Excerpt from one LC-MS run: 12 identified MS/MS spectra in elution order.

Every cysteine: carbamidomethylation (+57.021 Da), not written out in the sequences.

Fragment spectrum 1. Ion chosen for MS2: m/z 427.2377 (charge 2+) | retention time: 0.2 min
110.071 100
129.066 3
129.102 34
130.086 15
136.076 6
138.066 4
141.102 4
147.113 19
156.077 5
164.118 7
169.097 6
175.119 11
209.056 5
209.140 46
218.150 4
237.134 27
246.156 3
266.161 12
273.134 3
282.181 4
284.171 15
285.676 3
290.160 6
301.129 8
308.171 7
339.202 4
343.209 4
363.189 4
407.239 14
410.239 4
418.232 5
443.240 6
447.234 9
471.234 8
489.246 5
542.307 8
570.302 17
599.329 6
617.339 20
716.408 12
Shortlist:
1. HVAVYHK, firm
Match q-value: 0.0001
Peak annotations: 110.071 immonium H, 209.140 a2, 129.102 y1-H2O, 237.134 b2, 617.339 y5, 147.113 y1, 570.302 b5, 284.171 y2, 130.086 y1-NH3, 407.239 b4, 716.408 y6, 266.161 y2-H2O, 447.234 y3, 542.307 a5, 471.234 int AVYH, 301.129 int YH, 308.171 b3, 290.160 b3-H2O, 136.076 immonium Y, 418.232 precursor-H2O 2+, 273.134 int YH-CO

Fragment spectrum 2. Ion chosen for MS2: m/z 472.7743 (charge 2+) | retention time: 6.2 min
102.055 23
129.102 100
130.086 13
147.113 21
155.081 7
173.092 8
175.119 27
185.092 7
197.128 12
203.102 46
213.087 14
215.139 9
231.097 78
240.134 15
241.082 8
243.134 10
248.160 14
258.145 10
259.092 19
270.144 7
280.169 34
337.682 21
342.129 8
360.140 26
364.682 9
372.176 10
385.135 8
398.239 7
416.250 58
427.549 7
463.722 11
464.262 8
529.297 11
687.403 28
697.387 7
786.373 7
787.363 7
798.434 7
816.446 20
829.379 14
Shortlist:
1. KETAVPATK, firm
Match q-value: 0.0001
Peak annotations: 129.102 y1-H2O, 416.250 y4, 687.403 y7, 102.055 immonium E, 147.113 y1, 816.446 y8, 240.134 b2-H2O, 248.160 y2, 130.086 y1-NH3, 529.297 b5, 258.145 b2, 464.262 precursor-NH3 2+, 270.144 int PAT, 798.434 b8, 398.239 y4-H2O, 697.387 b7

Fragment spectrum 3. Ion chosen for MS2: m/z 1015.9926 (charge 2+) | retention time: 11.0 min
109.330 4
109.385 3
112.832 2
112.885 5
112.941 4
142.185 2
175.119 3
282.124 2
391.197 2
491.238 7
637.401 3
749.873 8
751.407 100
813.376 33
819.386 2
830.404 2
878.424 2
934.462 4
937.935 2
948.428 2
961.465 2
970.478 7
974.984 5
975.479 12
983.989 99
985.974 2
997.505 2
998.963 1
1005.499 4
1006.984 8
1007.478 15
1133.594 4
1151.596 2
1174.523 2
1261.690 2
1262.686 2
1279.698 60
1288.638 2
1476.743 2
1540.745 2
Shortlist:
1. M(+15.99)KQEPVKPEEGRDMANR, good
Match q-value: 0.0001
Peak annotations: 983.989 precursor-CH4SO 2+, 1007.478 precursor-NH3 2+, 1006.984 precursor-H2O 2+, 749.873 y13 2+, 491.238 y4, 175.119 y1, 1540.745 b13, 1476.743 b13-CH4SO, 1174.523 y10, 819.386 y7, 948.428 y8, 878.424 y15 2+

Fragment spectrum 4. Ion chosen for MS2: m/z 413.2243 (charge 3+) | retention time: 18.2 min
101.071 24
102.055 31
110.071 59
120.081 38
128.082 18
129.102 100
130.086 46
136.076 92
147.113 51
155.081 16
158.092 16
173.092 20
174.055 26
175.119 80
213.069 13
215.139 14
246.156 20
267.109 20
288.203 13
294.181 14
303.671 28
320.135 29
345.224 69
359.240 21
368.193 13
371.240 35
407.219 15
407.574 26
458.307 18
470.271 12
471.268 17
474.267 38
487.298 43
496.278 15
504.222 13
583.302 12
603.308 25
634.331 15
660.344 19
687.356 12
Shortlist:
1. EAHLKYTTFK, good
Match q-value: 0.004
Peak annotations: 129.102 y1-H2O, 136.076 immonium Y, 110.071 immonium H, 147.113 y1, 130.086 y1-NH3, 120.081 immonium F, 102.055 a1, 320.135 b3-H2O, 173.092 a2, 496.278 y4, 407.219 precursor-H2O 3+, 294.181 y2

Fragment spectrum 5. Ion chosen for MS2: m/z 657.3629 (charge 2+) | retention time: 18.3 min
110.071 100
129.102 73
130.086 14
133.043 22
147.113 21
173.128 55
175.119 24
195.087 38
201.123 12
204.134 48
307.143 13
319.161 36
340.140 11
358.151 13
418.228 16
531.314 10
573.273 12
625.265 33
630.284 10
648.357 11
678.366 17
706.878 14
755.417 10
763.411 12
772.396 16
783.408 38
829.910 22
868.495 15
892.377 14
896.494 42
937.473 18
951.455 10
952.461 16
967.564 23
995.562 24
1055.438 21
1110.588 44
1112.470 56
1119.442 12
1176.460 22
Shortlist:
1. NRSNTPILVDGK, firm
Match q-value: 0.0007
Peak annotations: 129.102 y1-H2O, 204.134 y2, 1110.588 b10, 896.494 b8, 783.408 b7, 319.161 y3, 995.562 b9, 967.564 a9, 147.113 y1, 418.228 y4, 868.495 a8, 130.086 y1-NH3, 573.273 b5, 648.357 precursor-H2O 2+, 755.417 a7, 531.314 y5

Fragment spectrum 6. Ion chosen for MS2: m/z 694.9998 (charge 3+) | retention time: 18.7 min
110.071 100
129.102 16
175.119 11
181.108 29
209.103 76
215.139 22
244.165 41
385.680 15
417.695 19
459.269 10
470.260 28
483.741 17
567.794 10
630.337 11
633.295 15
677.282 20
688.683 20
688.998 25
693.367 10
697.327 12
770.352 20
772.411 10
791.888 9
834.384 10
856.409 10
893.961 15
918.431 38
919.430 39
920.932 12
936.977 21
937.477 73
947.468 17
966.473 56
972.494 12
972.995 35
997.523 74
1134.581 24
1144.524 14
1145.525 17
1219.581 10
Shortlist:
1. ELEESKCQIPVHSQENR, good
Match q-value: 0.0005
Peak annotations: 110.071 immonium H, 966.473 y8, 688.998 precursor-H2O 3+, 215.139 a2, 770.352 y6, 483.741 y8 2+, 633.295 y5, 385.680 y6 2+, 920.932 y15 2+, 175.119 y1, 856.409 y14 2+, 791.888 y13 2+
Probably co-isolated: HASGGSTVHIHPQAAPVVCR (3+, m/z 694.35): 209.103 b2, 630.337 y5, 697.327 b8, 772.411 y7, 834.384 b9, 947.468 b10, 997.523 y9, 1134.581 y10

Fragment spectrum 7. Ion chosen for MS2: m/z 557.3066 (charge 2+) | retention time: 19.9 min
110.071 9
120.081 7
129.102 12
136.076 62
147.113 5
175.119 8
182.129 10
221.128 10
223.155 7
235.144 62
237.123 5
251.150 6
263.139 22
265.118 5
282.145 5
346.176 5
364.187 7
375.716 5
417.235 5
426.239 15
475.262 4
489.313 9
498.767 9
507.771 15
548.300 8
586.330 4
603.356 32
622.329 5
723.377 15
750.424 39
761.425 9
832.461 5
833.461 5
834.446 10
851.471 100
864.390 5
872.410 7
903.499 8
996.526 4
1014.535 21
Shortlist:
1. VYTFNSVRK, firm
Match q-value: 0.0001
Peak annotations: 851.471 y7, 136.076 immonium Y, 235.144 a2, 750.424 y6, 603.356 y5, 263.139 b2, 1014.535 y8, 507.771 y8 2+, 426.239 y7 2+, 129.102 y1-H2O, 834.446 y7-NH3, 489.313 y4, 498.767 y8-H2O 2+, 548.300 precursor-H2O 2+, 120.081 immonium F, 364.187 b3, 833.461 y7-H2O, 265.118 int YT, 375.716 y6 2+, 417.235 y7-H2O 2+, 237.123 int YT-CO, 346.176 b3-H2O, 147.113 y1, 996.526 y8-H2O, 586.330 y5-NH3

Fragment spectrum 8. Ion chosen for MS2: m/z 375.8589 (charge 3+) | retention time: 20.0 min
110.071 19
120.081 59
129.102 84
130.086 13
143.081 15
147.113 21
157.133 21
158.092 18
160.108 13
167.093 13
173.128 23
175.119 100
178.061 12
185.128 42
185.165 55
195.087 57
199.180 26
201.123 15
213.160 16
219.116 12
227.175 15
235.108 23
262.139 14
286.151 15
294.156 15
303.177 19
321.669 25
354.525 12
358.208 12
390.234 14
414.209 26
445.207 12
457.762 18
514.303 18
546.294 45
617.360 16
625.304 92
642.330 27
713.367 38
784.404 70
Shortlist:
1. M(+15.99)VDFAGVKDK, good
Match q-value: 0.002
Peak annotations: 129.102 y1-H2O, 120.081 immonium F, 147.113 y1, 617.360 y6, 262.139 y2, 390.234 y3, 130.086 y1-NH3, 445.207 b4-CH4SO, 354.525 precursor-CH4SO 3+, 219.116 a2

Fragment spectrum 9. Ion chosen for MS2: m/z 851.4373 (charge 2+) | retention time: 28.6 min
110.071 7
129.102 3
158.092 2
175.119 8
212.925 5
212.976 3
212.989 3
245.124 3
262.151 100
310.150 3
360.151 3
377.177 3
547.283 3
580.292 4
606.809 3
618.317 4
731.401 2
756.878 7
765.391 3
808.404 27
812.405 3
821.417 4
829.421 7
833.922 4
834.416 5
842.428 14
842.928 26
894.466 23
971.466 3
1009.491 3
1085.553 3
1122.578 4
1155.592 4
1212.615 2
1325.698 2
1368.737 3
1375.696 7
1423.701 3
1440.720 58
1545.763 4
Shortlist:
1. ATHGGRIDYIAGLDSR, firm
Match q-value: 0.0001
Peak annotations: 262.151 y2, 1440.720 b14, 808.404 b8, 842.928 precursor-NH3 2+, 894.466 y8, 842.428 precursor-H2O 2+, 175.119 y1, 1375.696 y13-NH3, 110.071 immonium H, 756.878 y14-NH3 2+, 1155.592 b11, 1122.578 y10, 580.292 b6, 618.317 y6, 1009.491 y9, 310.150 b3, 1423.701 b14-NH3, 547.283 y5, 245.124 y2-NH3, 971.466 b9, 377.177 y3, 765.391 y14 2+, 360.151 y3-NH3, 606.809 b12 2+, 1325.698 b13, 731.401 y7, 158.092 y1-NH3, 1212.615 b12

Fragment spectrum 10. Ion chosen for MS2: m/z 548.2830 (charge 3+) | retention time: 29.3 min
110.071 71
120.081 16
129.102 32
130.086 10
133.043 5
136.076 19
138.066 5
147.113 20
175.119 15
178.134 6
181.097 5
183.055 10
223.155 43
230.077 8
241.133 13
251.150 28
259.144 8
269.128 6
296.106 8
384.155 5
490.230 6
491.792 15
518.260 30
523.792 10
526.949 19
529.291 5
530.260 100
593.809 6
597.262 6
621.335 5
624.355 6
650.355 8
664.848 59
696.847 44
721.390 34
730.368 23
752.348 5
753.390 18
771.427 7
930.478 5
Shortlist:
1. HLSSGDLLRDNM(+15.99)LR, good
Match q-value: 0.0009
Peak annotations: 110.071 immonium H, 664.848 y12-CH4SO 2+, 696.847 y12 2+, 223.155 a2, 721.390 y13-CH4SO 2+, 251.150 b2, 526.949 precursor-CH4SO 3+, 753.390 y13 2+, 491.792 y8-CH4SO 2+, 175.119 y1, 523.792 y8 2+, 597.262 b6

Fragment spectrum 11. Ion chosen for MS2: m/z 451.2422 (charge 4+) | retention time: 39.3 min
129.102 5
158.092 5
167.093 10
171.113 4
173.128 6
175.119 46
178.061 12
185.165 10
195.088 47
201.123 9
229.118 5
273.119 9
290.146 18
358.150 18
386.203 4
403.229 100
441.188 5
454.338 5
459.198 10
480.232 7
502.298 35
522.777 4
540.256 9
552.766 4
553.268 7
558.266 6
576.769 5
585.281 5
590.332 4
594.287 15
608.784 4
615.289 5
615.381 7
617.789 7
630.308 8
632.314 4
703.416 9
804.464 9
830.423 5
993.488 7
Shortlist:
1. GHYTVGKESIDLVLDR, firm
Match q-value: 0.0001
Peak annotations: 403.229 y3, 195.088 b2, 175.119 y1, 502.298 y4, 290.146 y2, 358.150 b3, 594.287 b11 2+, 167.093 a2, 459.198 b4, 273.119 y2-NH3, 201.123 int TV, 540.256 b5-H2O, 615.381 y5, 480.232 b9 2+, 558.266 b5, 173.128 int TV-CO, 158.092 y1-NH3, 229.118 int ID, 441.188 b4-H2O, 615.289 b6, 585.281 b11-H2O 2+, 386.203 y3-NH3

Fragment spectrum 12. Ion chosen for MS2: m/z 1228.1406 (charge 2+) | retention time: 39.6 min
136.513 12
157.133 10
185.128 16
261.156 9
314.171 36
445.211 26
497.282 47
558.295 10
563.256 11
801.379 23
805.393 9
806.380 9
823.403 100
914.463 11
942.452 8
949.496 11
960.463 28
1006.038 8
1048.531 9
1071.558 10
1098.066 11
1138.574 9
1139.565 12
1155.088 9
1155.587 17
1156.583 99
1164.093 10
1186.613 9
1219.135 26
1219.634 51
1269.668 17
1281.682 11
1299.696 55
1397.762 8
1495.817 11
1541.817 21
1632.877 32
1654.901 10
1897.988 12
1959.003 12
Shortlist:
1. AIEMLGGELGSKIPVHPNDHVNK, firm
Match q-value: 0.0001
Peak annotations: 823.403 y7, 1156.583 y10, 1299.696 b13, 1219.634 precursor-NH3 2+, 497.282 y4, 314.171 b3, 1632.877 b16, 960.463 y8, 445.211 b4, 1219.135 precursor-H2O 2+, 801.379 b8, 1541.817 y14, 1269.668 y11, 1155.587 b22 2+ iso1, 185.128 b2, 1897.988 y18, 1959.003 b19, 1139.565 y10-NH3, 949.496 y18 2+, 563.256 int PNDHV, 914.463 b9, 1098.066 b21 2+, 1281.682 b13-H2O, 1495.817 b15, 1654.901 y15, 157.133 a2, 558.295 b5, 1071.558 y20 2+, 806.380 y7-NH3, 261.156 y2, 1186.613 b12, 1155.088 b22 2+, 1048.531 b20 2+, 805.393 y7-H2O, 1138.574 y10-H2O, 942.452 y8-H2O, 1397.762 y12, 1006.038 y19 2+

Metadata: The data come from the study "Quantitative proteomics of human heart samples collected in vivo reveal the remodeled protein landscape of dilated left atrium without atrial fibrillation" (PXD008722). The sample was obtained from Homo sapiens. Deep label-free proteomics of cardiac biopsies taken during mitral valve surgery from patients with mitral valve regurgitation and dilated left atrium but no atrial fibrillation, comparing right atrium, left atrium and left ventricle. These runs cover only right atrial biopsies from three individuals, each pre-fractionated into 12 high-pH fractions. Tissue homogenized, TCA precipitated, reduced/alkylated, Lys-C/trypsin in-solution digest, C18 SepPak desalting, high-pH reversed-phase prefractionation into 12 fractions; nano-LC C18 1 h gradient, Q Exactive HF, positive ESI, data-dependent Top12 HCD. Conditions of this sample: material: right atrium biopsy; clinical group: mitral valve regurgitation; fraction: 2. Protease: trypsin. Fragmentation method: HCD.